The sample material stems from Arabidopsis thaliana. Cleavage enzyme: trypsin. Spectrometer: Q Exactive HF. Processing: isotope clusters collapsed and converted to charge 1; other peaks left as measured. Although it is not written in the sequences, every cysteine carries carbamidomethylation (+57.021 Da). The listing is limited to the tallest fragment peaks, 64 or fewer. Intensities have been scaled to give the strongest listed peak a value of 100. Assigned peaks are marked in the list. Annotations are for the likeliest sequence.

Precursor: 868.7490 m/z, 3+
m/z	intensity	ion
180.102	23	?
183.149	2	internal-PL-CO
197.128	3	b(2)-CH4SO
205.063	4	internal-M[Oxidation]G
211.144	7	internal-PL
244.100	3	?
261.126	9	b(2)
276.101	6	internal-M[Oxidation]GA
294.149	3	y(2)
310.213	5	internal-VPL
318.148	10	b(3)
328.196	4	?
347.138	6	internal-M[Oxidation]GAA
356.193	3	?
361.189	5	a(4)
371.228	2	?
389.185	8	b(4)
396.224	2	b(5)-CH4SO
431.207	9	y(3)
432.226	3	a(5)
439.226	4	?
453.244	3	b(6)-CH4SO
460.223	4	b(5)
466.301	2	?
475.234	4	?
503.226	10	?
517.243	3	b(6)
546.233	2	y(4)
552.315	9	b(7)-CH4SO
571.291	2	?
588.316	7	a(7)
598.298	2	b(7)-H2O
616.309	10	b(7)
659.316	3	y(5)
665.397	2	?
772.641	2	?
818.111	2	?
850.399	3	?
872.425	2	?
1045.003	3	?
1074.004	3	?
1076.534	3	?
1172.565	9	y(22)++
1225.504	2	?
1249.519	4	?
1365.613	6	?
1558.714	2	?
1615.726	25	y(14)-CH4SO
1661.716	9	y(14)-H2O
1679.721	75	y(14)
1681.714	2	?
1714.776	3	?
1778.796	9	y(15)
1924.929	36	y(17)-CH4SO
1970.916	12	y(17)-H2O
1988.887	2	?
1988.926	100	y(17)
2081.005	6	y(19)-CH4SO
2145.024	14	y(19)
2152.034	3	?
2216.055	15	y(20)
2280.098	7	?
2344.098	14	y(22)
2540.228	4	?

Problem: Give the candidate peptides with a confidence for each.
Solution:
1. IM[Oxidation]GAAGVPLVPGYHGHEQDIDHM[Oxidation]K	confident

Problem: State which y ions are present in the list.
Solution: y2, y3, y4, y5, y14, y15, y17, y19, y20 and y22.

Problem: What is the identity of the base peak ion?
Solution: m/z 1988.926 represents y(17), namely the last 17 residues (PLVPGYHGHEQDIDHMK), charge 1+.